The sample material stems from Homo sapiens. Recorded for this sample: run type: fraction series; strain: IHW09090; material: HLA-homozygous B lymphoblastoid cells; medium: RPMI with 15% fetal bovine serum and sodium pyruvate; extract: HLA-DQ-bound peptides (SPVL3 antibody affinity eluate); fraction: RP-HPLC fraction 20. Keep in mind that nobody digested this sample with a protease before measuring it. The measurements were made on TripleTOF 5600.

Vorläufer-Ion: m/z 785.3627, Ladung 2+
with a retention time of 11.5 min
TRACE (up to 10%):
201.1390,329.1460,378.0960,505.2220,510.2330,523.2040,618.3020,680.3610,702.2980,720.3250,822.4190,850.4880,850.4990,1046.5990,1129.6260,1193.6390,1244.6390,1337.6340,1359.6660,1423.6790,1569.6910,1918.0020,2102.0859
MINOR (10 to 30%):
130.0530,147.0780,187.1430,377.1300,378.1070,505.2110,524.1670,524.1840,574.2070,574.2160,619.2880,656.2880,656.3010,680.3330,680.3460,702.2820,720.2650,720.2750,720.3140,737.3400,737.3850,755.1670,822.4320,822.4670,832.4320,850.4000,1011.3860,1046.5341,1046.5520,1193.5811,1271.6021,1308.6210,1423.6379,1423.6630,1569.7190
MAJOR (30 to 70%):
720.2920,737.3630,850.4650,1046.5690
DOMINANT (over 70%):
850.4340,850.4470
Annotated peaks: 147.0780 is y1 | 377.1300 is y3 | 524.1670 is y4 | 720.2920 is y6 | 680.3330 is b6 | 737.3630 is b7 | 850.4470 is b8 | 1046.5690 is b10 | 1193.5811 is b11 | 1308.6210 is b12 | 1423.6630 is b13 | 130.0530 is y1-NH3 | 656.2880 is y6-CH4SO | 702.2820 is y6-H2O | 505.2220 is y9-H2O++ | 720.3250 is b7-NH3 | 832.4320 is b8-H2O | 1244.6390 is b12-CH4SO | 1359.6660 is b13-CH4SO | 187.1430 is a2 | 329.1460 is QEA internal | 378.0960 is M(+15.99)DD internal
Best match: TIQEAHGLPVM(+15.99)DDQ (very high)
Monoisotopic mass: 1568.7141 Da
Precursor mass error: -2.1 ppm
Bond coverage: 7 of 13
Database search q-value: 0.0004
Source protein: Synaptotagmin-11 (SYT11, Q9BT88)
Observed mass: 1568.711 Da
Order not shown by the fragments: T1-H6, P9-V10